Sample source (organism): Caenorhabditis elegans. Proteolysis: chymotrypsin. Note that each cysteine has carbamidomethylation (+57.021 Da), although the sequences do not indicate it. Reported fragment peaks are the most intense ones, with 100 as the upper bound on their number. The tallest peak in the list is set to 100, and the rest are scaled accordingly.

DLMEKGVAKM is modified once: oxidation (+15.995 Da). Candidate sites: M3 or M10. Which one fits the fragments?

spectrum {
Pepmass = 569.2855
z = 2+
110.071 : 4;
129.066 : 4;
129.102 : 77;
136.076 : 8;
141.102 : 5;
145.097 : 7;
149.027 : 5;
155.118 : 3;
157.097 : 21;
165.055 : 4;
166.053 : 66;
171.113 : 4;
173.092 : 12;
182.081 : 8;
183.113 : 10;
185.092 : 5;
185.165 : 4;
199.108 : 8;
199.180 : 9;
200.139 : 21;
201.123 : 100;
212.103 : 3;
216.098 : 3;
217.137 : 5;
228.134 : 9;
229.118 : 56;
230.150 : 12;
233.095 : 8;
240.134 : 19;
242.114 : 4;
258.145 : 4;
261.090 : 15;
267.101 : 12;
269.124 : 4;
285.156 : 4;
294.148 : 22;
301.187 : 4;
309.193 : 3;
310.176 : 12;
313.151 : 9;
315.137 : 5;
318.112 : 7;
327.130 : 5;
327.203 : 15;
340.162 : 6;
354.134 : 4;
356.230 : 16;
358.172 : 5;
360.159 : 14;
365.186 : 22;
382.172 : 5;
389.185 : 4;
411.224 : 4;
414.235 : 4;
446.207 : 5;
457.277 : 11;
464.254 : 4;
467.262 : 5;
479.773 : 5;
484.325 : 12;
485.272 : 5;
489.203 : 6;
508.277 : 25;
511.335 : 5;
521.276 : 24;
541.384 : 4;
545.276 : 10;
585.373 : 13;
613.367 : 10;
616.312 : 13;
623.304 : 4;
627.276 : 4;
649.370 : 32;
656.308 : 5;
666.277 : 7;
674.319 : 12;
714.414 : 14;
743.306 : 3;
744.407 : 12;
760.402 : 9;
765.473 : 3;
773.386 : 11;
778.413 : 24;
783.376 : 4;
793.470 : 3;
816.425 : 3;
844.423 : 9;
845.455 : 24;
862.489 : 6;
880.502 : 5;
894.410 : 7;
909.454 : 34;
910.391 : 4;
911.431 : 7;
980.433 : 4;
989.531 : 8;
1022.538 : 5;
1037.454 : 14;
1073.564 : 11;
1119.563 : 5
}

Localization to M10 is in line with y1 at 166.053, y5 at 521.276 and y6 at 649.370; localization to M3 is not. The modification is located at M10, i.e. DLMEKGVAKM(+15.99).

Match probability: 0.99
Marked peaks: 166.053 [y1] | 201.123 [a2] | 228.134 [internal GVA] | 229.118 [b2] | 230.150 [y2-CH4SO] | 294.148 [y2] | 301.187 [y3-CH4SO] | 356.230 [internal KGVA] | 360.159 [b3] | 365.186 [y3] | 389.185 [internal MEK] | 414.235 [internal EKGV] | 446.207 [internal MEKG] | 457.277 [y5-CH4SO] | 464.254 [y4] | 489.203 [b4] | 521.276 [y5] | 585.373 [y6-CH4SO] | 649.370 [y6] | 656.308 [b6-H2O] | 674.319 [b6] | 714.414 [y7-CH4SO] | 760.402 [y7-H2O] | 773.386 [b7] | 778.413 [y7] | 816.425 [a8] | 844.423 [b8] | 845.455 [y8-CH4SO] | 909.454 [y8] | 1022.538 [y9]